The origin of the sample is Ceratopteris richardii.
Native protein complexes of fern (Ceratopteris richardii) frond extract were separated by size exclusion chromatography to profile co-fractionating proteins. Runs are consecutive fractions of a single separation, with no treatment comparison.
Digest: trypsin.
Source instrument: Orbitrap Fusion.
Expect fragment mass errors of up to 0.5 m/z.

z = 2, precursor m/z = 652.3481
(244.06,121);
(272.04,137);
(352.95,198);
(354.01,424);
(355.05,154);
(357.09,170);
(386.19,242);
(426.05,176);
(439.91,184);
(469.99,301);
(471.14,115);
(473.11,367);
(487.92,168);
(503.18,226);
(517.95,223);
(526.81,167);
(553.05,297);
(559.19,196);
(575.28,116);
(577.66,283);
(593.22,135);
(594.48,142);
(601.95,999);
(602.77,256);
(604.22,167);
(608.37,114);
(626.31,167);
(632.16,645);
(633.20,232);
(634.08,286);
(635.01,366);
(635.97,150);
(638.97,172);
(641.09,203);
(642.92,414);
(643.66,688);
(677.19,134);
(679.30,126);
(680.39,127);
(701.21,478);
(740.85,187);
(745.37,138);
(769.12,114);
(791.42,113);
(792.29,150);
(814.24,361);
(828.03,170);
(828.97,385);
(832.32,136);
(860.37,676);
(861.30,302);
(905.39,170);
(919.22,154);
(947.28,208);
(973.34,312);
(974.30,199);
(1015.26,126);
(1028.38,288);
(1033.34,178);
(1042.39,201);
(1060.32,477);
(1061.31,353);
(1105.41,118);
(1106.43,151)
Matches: {"DAGSIDIGFALPK": 0.99}
Precursor mass error: -0.2 ppm; Protein: Uncharacterized protein (KP509_06G038300, A0A8T2UJI7); Protein's organism: Ceratopteris richardii; Observed mass: 1302.682 Da
Labelled peaks: 244.06 y2, 357.09 y3, 426.05 b5-H2O, 559.19 y11(2+) or b6, 575.28 y5, 632.16 y6, 633.20 y6 isotope, 642.92 p-H2O(2+), 745.37 y7, 860.37 y8, 861.30 y8 isotope, 947.28 b10, 973.34 y9, 974.30 y9 isotope, 1042.39 b11-H2O or y10-H2O, 1060.32 b11 or y10